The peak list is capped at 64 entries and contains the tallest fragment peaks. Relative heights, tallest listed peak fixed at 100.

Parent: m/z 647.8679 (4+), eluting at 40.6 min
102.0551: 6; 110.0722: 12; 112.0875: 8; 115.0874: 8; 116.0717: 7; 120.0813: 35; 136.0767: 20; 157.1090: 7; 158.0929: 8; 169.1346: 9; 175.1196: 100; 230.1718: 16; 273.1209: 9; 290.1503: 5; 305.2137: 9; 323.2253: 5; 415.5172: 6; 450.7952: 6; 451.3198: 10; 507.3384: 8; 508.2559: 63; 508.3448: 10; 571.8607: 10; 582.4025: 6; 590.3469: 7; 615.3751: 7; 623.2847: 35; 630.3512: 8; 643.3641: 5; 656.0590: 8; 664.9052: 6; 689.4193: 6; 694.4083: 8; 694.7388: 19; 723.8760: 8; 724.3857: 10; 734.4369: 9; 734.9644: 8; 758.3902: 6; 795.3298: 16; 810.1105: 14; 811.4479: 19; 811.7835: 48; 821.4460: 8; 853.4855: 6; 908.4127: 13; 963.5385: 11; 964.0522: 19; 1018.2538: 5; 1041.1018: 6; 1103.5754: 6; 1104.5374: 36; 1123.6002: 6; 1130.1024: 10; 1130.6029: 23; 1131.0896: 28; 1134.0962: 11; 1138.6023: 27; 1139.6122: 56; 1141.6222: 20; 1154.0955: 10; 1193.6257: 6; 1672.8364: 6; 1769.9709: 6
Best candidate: [TMTpro]-K[TMTpro]YLESVRPVLGDDAFDR
Reliability: 99%
PTMs: a TMTpro tag on the N-terminus and a TMTpro tag on K1 | Chemical formula: C104[13C]14H188N26[15N]4O34 | Precursor error: +6.5 ppm | Bond coverage: 12 of 16 | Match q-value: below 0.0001 | Taxon: Mus musculus | Observed mass: 2587.442 Da
Interpreted peaks:
175.1196,y1
508.2559,y4
1104.5374,y10
120.0813,immonium F
623.2847,y5
136.0767,immonium Y
694.7388,b13^3+ isotope
795.3298,y7
908.4127,y8
571.8607,b4^2+
734.4369,b7-NH3^2+
273.1209,y2-NH3
305.2137,tag ion
694.4083,b13^3+
158.0929,y1-NH3
112.0875,immonium R-NH3
507.3384,b3^2+
723.8760,y13^2+
656.0590,b12^3+
615.3751,b5^2+
157.1090,y1-H2O
1041.1018,b13^2+
102.0551,immonium E
664.9052,b6^2+
450.7952,b2^2+
290.1503,y2
643.3641,precursor-H2O^4+

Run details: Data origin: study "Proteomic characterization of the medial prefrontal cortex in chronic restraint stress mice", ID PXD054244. organism=Mus musculus. Experimental condition: material: medial prefrontal cortex. Cleaved with trypsin. Instrument for these spectra: Orbitrap Fusion Lumos.